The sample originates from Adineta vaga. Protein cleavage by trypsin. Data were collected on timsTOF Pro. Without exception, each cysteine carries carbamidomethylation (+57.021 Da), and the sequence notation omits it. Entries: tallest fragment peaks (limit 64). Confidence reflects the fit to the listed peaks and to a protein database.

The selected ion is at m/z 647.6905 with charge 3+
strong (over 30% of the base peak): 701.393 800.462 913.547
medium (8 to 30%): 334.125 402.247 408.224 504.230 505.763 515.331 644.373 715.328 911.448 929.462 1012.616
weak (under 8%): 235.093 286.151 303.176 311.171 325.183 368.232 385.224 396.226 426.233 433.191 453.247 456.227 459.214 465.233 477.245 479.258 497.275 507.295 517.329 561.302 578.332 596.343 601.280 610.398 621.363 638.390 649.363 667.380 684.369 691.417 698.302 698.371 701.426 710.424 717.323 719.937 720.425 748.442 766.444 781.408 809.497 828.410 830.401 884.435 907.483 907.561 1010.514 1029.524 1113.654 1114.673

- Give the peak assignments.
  [(303.18, "y3 +GAR"), (402.25, "y4 +V"), (515.33, "y5 +L"), (644.37, "y6 +E"), (701.39, "y7 +G"), (800.46, "y8 +V"), (913.55, "y9 +L"), (1012.62, "y10 +V"), (1113.65, "y11 +T"), (334.13, "b3 +MMA"), (433.19, "b4 +V"), (504.23, "b5 +A"), (601.28, "b6 +P"), (715.33, "b7 +N"), (828.41, "b8 +L"), (929.46, "b9 +T"), (286.15, "y3-NH3"), (385.22, "y4-NH3"), (684.37, "y7-NH3"), (710.42, "y14-H2O 2+"), (698.30, "b7-NH3"), (911.45, "b9-H2O"), (1010.51, "b10-H2O"), (235.09, "a2"), (396.23, "internal APNL"), (426.23, "internal PNLT"), (638.39, "internal PNLTVL")]

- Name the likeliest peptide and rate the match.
  MMAVAPNLTVLVGELVGAR - almost certain, 99%

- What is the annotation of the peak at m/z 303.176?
  The ion at m/z 303.176 is y3, corresponding to the last 3 residues (GAR), charge 1+.

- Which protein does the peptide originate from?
  Nucleolar protein 58 (EDS130_LOCUS32177, A0A815FWH5, Adineta ricciae), residues 279 to 297; number of other genes with the same peptide: 15.